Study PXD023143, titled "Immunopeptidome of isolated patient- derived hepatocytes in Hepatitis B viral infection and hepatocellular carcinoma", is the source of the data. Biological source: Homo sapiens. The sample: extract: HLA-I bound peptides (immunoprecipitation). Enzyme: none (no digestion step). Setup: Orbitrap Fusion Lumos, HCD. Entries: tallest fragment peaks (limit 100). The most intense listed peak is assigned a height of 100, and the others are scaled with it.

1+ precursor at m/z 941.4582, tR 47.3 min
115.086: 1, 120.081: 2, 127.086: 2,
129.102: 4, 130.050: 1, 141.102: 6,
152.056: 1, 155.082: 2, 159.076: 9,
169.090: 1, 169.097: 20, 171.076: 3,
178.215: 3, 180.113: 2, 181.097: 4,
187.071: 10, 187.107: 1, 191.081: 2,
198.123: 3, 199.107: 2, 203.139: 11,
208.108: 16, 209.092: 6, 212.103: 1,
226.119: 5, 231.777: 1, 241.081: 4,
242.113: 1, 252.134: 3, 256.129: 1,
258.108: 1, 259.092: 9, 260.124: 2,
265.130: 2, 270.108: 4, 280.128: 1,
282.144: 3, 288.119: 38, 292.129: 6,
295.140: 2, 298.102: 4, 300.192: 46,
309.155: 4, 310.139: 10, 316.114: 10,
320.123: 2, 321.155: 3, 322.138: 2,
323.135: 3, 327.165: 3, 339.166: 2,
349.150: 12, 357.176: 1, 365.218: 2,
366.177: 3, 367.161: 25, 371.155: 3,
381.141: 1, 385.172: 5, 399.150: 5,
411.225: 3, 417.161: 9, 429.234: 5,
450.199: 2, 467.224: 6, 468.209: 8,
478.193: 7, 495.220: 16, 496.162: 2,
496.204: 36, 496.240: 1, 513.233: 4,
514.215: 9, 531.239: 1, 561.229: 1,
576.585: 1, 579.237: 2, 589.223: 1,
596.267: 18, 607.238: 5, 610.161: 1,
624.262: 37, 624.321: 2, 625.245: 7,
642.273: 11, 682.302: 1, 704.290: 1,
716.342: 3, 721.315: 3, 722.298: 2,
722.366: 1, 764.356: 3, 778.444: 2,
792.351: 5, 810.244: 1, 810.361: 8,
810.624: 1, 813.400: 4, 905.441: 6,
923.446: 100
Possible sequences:
  QPTGEEPAL - 99%
Modified residues: none; Calculated monoisotopic mass: 940.4502 Da; Mass error: +0.8 ppm; Intensity explained: 71%; Cleavages seen: 7 of 8; Protein match: Polycomb group RING finger protein 1 (PCGF1, Q9BSM1); Protein positions: 137-145; Taxon: Homo sapiens; Neutral mass: 940.451 Da; Order not fixed by the main ion series: G4-E5
Ion assignments:
* 141.102 = internal PA-CO
* 159.076 = internal TG
* 169.097 = internal PA
* 181.097 = internal PT-H2O
* 187.071 = internal GE
* 198.123 = a2+
* 199.107 = internal PT
* 203.139 = y2+
* 226.119 = b2+
* 241.081 = internal EE-H2O
* 256.129 = internal PTG
* 259.092 = internal EE
* 270.108 = internal TGE-H2O
* 288.119 = internal TGE
* 298.102 = internal GEE-H2O
* 300.192 = y3+
* 316.114 = internal GEE
* 327.165 = b3+
* 366.177 = b4-H2O+
* 367.161 = b4-NH3+
* 385.172 = internal PTGE
* 411.225 = y4-H2O+
* 417.161 = internal TGEE
* 429.234 = y4+
* 495.220 = b5-H2O+
* 496.204 = b5-NH3+
* 513.233 = b5+
* 514.215 = internal PTGEE
* 624.262 = b6-H2O+
* 625.245 = b6-NH3+
* 642.273 = b6+
* 716.342 = y7+
* 721.315 = b7-H2O+
* 722.298 = b7-NH3+
* 792.351 = b8-H2O+
* 810.361 = b8+
* 813.400 = y8+
* 923.446 = parent-H2O+